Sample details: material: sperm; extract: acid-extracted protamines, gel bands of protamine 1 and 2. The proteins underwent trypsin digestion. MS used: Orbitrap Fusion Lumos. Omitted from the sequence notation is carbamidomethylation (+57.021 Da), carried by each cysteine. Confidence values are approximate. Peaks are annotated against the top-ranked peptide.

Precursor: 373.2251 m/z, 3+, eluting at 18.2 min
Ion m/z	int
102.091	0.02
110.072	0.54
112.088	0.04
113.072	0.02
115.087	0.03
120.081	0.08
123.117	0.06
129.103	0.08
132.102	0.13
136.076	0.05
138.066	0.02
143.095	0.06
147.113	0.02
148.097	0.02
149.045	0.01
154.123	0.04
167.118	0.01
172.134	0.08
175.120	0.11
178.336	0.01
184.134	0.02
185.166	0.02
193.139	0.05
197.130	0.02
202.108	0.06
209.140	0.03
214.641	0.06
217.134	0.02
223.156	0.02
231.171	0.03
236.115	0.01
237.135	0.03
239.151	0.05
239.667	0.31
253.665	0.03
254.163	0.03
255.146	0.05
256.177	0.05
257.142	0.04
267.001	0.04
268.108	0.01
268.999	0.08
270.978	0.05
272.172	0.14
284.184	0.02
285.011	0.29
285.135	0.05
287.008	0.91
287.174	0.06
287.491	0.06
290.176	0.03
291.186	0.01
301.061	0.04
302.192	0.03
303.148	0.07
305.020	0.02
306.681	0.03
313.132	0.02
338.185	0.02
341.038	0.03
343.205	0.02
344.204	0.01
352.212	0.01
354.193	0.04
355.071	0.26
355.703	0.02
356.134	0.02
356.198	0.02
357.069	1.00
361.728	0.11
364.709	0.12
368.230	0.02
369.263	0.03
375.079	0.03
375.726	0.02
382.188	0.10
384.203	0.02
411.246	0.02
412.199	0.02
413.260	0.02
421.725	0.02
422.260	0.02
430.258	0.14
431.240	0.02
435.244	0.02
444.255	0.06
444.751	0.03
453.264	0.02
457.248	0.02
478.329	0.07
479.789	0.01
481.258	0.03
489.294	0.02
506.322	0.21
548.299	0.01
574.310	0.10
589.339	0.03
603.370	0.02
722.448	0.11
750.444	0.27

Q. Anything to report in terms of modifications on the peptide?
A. No, none to report.

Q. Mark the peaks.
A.
  110.072 imm H
  750.444 b6
  506.322 b4
  132.102 y1
  722.448 a6
  382.188 internal-HPF
  120.081 imm F
  478.329 a4
  444.255 b7²⁺
  239.151 b2-NH3
  256.177 b2
  112.088 imm R-NH3
  231.171 y2
  253.665 b4²⁺
  302.192 b5²⁺
  306.681 y5²⁺
  369.263 b3
  481.258 internal-PFHV
  368.230 y3
  489.294 b4-NH3
  375.726 b6²⁺
  603.370 b5
  384.203 internal-FHV

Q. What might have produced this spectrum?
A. VRLHPFHVI (prob. 99%)

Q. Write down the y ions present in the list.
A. y1, y2, y3 and y5.

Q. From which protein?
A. Ribosomal protein uL16-like (RPL10L, Q96L21), residues 89 to 97 (other genes whose proteins hold it: 1).